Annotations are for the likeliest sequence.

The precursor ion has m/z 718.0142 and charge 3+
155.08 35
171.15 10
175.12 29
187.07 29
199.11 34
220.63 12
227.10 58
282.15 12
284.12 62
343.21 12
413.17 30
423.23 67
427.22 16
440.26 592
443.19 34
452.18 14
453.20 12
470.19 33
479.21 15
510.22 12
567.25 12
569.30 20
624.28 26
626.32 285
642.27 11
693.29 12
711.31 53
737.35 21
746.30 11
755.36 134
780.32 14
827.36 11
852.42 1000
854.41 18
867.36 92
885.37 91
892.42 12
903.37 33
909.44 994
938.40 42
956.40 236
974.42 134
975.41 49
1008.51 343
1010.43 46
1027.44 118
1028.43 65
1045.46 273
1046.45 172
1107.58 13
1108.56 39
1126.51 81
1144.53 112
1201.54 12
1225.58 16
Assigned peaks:
175.12: y1 +R
343.21: y3 +PA
440.26: y4 +P
220.63: y4²⁺
569.30: y5 +E
626.32: y6 +G
755.36: y7 +E
852.42: y8 +P
909.44: y9 +G
1008.51: y10 +V
1107.58: y11 +V
187.07: b2 +EG
642.27: b9
903.37: b12 +SSS
974.42: b13 +A
1045.46: b14 +A
1144.53: b15 +V
423.23: y4-NH3
737.35: y7-H2O
892.42: y9-NH3
282.15: b3-H2O
453.20: b6-H2O
510.22: b7-H2O
567.25: b8-H2O
624.28: b9-H2O
711.31: b10-H2O
885.37: b12-H2O
956.40: b13-H2O
1027.44: b14-H2O
1126.51: b15-H2O
1225.58: b16-H2O
155.08: internal-GP
199.11: internal-PE-CO
227.10: internal-PE
284.12: internal-GPE
413.17: internal-PEGE
Peptide candidates:
  EGLGGGGGGSSSAAVVGPEGEPPAR (almost certain)
Modifications: none
Matched intensity: 88%
Cleavages seen: 14 of 24
Observed mass: 2151.021 Da
Order not shown by the fragments: E1-G2, L3-G9, P23-A24

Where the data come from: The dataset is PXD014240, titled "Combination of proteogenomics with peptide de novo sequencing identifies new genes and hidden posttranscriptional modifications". The sample comes from Sordaria macrospora. Experimental condition: strain: R19027 (wild type); genotype: wild type; genome: PRJNA391581; material: mycelium; time: 7 days; medium: BMM liquid medium; method: trypsin digestion, pH 8. Proteins were proteolysed with trypsin.